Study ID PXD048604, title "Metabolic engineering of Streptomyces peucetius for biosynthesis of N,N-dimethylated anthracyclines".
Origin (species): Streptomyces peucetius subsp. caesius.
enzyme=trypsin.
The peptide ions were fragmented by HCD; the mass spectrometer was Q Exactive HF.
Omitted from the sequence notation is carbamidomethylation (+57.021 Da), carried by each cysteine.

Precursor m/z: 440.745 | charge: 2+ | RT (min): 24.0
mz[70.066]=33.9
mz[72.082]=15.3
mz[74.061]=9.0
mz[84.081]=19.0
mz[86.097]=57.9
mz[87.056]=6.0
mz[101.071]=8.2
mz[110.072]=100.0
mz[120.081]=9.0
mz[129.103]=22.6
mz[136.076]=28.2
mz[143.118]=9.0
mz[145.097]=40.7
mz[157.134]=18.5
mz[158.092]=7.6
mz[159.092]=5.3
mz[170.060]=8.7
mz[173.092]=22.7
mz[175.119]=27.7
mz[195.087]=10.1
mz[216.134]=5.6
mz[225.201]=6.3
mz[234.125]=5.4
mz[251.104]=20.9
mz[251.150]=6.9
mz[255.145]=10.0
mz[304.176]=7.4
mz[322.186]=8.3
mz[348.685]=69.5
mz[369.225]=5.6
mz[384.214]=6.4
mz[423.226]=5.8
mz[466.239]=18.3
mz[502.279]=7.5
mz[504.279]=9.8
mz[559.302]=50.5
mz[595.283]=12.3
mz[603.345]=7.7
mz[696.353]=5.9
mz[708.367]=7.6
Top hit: ALHGVMPR
Match probability: 95%
Also possible: none
Modifications: none | Molecular formula: C38H65N13O9S | Monoisotopic mass: 879.4749 Da | Intensity explained: 59% | Bonds covered: 4 of 7 | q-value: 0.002 | Protein's organism: Streptomyces peucetius | Measured neutral mass: 879.475 Da | Residues whose order the peaks leave open: A1-L2, V5-P7
Fragment matches: 175.119 -> y1, 502.279 -> y4, 559.302 -> y5, 696.353 -> y6, 348.685 -> y6++, 322.186 -> b3, 158.092 -> y1-NH3, 255.145 -> y2-NH3, 304.176 -> b3-H2O, 157.134 -> a2, 195.087 -> int HG, 251.150 -> int LH, 70.066 -> P immonium, 72.082 -> V immonium, 86.097 -> L/I immonium, 110.072 -> H immonium